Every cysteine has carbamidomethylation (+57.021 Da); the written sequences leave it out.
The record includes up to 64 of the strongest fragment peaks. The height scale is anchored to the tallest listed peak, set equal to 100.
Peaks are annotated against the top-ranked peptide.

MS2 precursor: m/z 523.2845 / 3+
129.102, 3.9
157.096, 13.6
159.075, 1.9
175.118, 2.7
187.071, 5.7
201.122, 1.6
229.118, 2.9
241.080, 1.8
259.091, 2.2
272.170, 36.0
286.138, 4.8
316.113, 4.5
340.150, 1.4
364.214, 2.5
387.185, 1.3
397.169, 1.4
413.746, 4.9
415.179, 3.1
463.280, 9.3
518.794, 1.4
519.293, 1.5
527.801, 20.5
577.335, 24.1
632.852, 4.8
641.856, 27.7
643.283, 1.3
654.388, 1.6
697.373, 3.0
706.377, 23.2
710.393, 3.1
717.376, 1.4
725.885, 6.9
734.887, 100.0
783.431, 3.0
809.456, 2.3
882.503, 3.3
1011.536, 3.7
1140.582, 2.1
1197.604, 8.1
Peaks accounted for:
175.12  y(1)+ +R
272.17  y(2)+ +P
364.21  y(6)++
413.75  y(7)++ +V
463.28  y(8)++ +V
527.80  y(9)++ +E
577.34  y(10)++ +V
641.86  y(11)++ +E
706.38  y(12)++ +E
734.89  y(13)++ +G
157.10  b(2)+ +VG
286.14  b(3)+ +E
415.18  b(4)+ +E
1011.54  b(10)+
710.39  y(6)-NH3+
809.46  y(7)-NH3+
518.79  y(9)-H2O++
519.29  y(9)-NH3++
632.85  y(11)-H2O++
725.89  y(13)-H2O++
397.17  b(4)-H2O+
129.10  a(2)+
387.19  a(4)+
159.08  int. GE-CO
187.07  int. GE
201.12  int. EV-CO
229.12  int. EV
241.08  int. EE-H2O
259.09  int. EE
316.11  int. GEE
Rank 1: VGEEVEVVGIREPR [0.99]
Mods: none; Molecular formula: C67H114N20O23; Calculated monoisotopic mass: 1566.8366 Da; Observed mass: 1566.832 Da; Order taken from the database: G9-I10, R11-E12

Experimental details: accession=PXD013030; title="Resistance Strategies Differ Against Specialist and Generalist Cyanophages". Sample conditions: organism: Synechococcus; treatment: cyanophage infection. The proteins underwent trypsin digestion. Instrument: Q Exactive, HCD.